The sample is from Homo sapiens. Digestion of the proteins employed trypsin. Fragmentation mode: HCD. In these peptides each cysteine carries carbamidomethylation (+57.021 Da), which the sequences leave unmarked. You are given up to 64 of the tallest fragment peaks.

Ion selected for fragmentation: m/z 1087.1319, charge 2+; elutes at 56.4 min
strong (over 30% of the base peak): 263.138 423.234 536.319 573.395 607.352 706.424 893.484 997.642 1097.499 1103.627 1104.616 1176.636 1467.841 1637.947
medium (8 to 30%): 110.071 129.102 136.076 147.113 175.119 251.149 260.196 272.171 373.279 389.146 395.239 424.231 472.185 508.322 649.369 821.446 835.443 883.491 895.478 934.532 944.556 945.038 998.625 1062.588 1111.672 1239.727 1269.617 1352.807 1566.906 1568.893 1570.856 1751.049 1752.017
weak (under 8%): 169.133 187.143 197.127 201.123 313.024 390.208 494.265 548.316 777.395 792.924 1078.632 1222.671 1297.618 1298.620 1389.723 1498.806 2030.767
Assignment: TALHLAVDLQNPDLVSLLLK
How sure: 99%
Alternative assignments: none close
Molecular formula: C99H169N25O29; Calculated monoisotopic mass: 2172.2518 Da; Precursor mass error: -1.2 ppm; Cleavages seen: 13 of 19; Taxon: Homo sapiens; Neutral mass: 2172.249 Da; Order taken from the database: T1-L3, P12-V15, S16-L17
Peak labels: 110.071: imm(H), 129.102: y1-H2O, 147.113: y1, 201.123: SL internal, 251.149: LH internal, 260.196: y2, 373.279: y3, 395.239: a4, 423.234: b4, 508.322: a5, 536.319: b5, 573.395: y5, 607.352: b6, 706.424: b7, 821.446: b8, 835.443: b16-H2O++, 934.532: b9, 944.556: y17++, 1062.588: b10, 1111.672: y10, 1176.636: b11, 1239.727: y11, 1352.807: y12, 1467.841: y13, 1566.906: y14, 1637.947: y15